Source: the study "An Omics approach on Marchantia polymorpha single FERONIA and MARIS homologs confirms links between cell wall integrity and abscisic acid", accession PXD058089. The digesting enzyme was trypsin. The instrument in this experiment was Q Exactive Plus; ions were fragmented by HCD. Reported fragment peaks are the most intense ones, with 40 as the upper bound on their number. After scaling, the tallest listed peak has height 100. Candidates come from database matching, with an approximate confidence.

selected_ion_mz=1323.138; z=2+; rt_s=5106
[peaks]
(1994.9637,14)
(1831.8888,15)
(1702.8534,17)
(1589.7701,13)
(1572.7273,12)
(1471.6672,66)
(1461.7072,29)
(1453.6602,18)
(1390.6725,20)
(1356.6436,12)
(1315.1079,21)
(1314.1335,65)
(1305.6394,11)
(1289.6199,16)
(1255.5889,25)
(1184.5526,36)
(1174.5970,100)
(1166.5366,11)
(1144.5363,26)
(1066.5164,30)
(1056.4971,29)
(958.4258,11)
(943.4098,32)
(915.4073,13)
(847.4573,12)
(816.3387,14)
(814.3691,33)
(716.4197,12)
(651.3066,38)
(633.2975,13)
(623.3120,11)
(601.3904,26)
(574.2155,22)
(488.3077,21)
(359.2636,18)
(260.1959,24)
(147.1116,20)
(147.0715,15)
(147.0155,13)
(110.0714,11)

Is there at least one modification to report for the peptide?
Nope.

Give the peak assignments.
147.1116 -> y1; 260.1959 -> y2; 359.2636 -> y3; 488.3077 -> y4; 601.3904 -> y5; 716.4197 -> y6; 847.4573 -> y7; 1174.5970 -> y10; 1289.6199 -> y11; 1390.6725 -> y12; 1461.7072 -> y13; 1589.7701 -> y14; 1702.8534 -> y15; 1831.8888 -> y16; 1994.9637 -> y17; 1066.5164 -> y18^2; 651.3066 -> b6; 814.3691 -> b7; 943.4098 -> b8; 1056.4971 -> b9; 1184.5526 -> b10; 1255.5889 -> b11; 1356.6436 -> b12; 1471.6672 -> b13; 1572.7273 -> y14-NH3; 633.2975 -> b6-H2O; 1166.5366 -> b10-H2O; 1453.6602 -> b13-H2O; 623.3120 -> a6; 1314.1335 -> precursor-H2O^2; 574.2155 -> int PTEMD; 110.0714 -> immonium H

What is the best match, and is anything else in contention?
ELDGVHYELQATDPTEMDIEVIK
Conf.: 99%
Lower-ranked matches: none